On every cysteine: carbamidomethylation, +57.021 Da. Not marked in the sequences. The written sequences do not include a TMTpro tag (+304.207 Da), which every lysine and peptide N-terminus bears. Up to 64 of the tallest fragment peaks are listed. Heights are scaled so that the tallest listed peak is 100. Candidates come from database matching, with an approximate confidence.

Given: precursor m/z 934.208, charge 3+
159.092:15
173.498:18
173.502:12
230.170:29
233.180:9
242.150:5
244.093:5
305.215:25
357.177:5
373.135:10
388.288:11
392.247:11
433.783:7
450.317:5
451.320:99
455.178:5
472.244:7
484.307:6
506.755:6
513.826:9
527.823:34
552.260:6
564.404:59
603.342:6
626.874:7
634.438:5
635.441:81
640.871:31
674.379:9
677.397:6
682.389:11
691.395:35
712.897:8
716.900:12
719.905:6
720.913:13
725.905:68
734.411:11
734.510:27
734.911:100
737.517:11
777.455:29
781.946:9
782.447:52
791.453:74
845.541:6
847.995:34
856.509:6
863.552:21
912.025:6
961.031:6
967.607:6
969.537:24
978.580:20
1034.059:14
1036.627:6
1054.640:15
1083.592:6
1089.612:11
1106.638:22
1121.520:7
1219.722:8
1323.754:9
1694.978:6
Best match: KETSPETSLIQDEVALK
Confidence: 0.99
PTMs: only the fixed ones
Molecular formula: C105[13C]21H213N23[15N]6O40
Calculated mass: 2799.6051 Da
Explained intensity: 77%
Bonds covered: 15 of 16
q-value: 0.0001
Protein's organism: Rattus norvegicus
Measured neutral mass: 2799.602 Da
Residues the ladder does not order: P5-E6
Identified fragments:
734.911 b8^2
451.320 y1
635.441 y3
791.453 b9^2
725.905 b8-H2O^2
564.404 y2
782.447 b9-H2O^2
691.395 b7^2
847.995 b10^2
527.823 b4^2
640.871 b6^2
734.510 y4
305.215 intact tag
969.537 b12^2
1106.638 y7
863.552 y5
978.580 y6
1054.640 b4
1034.059 b13^2
737.517 b1
1089.612 y7-NH3
682.389 b7-H2O^2
373.135 QDE internal
1219.722 y8
433.783 b2^2
967.607 b3
845.541 y5-H2O
484.307 b3^2
912.025 b11^2
1036.627 b4-H2O
961.031 b12-NH3^2
1694.978 b10
1083.592 b14^2
244.093 QD internal
357.177 IQD internal
242.150 IQ internal

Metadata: Derived from Rattus norvegicus. Recorded for this sample: material: whole brain. Peptides were produced with trypsin as the protease. How were the spectra acquired? On Orbitrap Fusion, using HCD.